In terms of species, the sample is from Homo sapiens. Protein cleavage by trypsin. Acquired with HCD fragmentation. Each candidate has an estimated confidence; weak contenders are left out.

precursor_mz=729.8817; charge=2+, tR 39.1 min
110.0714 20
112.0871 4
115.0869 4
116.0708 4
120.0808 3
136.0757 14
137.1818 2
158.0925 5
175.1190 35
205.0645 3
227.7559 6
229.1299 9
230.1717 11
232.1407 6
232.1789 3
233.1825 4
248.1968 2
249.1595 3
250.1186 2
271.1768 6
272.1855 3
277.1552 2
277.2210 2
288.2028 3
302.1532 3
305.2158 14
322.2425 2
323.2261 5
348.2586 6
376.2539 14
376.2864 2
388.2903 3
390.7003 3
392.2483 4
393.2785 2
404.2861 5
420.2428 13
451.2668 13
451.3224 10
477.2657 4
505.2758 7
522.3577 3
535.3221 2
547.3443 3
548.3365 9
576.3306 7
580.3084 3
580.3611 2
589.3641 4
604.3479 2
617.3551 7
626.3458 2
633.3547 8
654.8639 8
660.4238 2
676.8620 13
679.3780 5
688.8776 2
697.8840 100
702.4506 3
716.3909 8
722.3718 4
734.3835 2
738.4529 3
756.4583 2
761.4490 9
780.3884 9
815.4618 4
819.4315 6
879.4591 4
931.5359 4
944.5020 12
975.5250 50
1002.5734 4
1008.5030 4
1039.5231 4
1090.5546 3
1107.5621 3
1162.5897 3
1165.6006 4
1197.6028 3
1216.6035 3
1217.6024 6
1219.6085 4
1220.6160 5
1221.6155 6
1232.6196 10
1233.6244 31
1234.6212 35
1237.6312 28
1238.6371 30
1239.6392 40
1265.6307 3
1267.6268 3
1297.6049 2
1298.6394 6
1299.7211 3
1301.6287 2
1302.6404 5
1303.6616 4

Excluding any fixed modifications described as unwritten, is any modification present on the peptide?
Yes, modified as follows: a TMTpro tag on the N-terminus and oxidation on M5.

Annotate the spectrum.
R-17 immonium (112.0871); Y immonium (136.0757); y(1)-17 (158.0925); y(1) (175.1190); y(2)-17 (271.1768); y(2) (288.2028); cleaved tag (305.2158); a(1) (392.2483); b(1) (420.2428); y(3) (451.2668); b(2) (477.2657); a(3) (548.3365); b(3) (576.3306); y(4) (580.3084); b(4) (633.3547); y(5) (679.3780); prec-64(2+) (697.8840); b(5)-64 (716.3909); b(5) (780.3884); b(6)-64 (815.4618); y(7)-64 (819.4315); b(6) (879.4591); b(7)-64 (944.5020); y(9)-64 (975.5250); b(7) (1008.5030); y(9) (1039.5231); b(8)-64 (1107.5621)

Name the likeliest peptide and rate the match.
[TMTpro]-DGVGM[Oxidation]VEYLR
Estimated probability: 99%
Not ruled out: nothing close

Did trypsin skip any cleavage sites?
Missed cleavages: none.

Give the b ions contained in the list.
b1, b2, b3, b4, b5, b6 and b7.

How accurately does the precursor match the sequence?
The calculated value is m/z 729.8827, and the resulting error is -1.4 ppm.

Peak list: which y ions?
y1, y2, y3, y4, y5 and y9.